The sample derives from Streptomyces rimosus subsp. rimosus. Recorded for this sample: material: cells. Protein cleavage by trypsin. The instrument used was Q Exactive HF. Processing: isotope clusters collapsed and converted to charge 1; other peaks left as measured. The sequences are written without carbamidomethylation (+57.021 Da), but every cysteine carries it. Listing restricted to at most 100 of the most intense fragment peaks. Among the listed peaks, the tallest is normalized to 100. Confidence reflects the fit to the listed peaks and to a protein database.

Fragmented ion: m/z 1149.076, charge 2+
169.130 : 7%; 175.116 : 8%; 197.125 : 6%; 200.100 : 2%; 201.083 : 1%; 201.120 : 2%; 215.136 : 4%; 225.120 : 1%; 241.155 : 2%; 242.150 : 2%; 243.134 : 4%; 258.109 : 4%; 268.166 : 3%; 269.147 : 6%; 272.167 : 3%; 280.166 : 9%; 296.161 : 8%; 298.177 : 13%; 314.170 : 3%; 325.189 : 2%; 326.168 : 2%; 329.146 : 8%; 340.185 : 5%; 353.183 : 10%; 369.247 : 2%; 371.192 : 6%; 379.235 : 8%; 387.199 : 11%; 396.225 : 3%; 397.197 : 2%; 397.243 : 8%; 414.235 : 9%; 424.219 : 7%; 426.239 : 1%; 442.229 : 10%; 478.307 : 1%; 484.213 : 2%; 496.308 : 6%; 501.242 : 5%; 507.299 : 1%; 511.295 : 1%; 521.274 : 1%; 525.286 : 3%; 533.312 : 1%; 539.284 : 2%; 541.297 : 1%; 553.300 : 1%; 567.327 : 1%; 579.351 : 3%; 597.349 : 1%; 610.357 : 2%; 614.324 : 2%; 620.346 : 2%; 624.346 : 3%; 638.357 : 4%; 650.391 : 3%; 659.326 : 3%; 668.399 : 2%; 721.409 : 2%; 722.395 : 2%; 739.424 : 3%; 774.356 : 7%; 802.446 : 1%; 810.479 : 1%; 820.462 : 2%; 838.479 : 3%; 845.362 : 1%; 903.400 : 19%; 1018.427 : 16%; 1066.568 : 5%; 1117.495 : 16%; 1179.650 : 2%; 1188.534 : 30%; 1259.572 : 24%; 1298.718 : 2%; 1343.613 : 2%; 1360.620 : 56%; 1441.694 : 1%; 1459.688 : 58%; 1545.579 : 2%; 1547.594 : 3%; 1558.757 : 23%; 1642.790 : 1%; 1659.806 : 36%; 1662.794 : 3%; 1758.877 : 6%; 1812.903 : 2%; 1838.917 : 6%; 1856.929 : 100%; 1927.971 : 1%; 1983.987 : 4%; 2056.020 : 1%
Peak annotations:
175.12 → y1
215.14 → a2
225.12 → b2-H2O
242.15 → internal LAG
243.13 → b2
268.17 → internal APV
280.17 → internal PVT-H2O
296.16 → b3-H2O
298.18 → internal PVT
314.17 → b3
325.19 → internal LNP
353.18 → b4-H2O
371.19 → b4
387.20 → y3
397.24 → internal PVTV
414.24 → a5
424.22 → b5-H2O
442.23 → b5
484.21 → y4-NH3
501.24 → y4
521.27 → b6-H2O
539.28 → b6
610.36 → a7
614.32 → y5
620.35 → b7-H2O
638.36 → b7
774.36 → y6
820.46 → b9-H2O
838.48 → b9
903.40 → y7
1018.43 → y8
1117.50 → y9
1188.53 → y10
1259.57 → y11
1360.62 → y12
1441.69 → y13-H2O
1459.69 → y13
1558.76 → y14
1642.79 → y15-NH3
1659.81 → y15
1758.88 → y16
1838.92 → y17-NH3
1983.99 → y19
Sequences that fit:
1. ELAGAPVTVVTAAVDECLNPDR: 99%
Modified residues: only the fixed ones | Molecular formula: C97H161N27O35S | Calculated monoisotopic mass: 2296.1369 Da | Share of listed intensity explained: 66% | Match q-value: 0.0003 | Organism: Streptomyces rimosus | Measured neutral mass: 2296.137 Da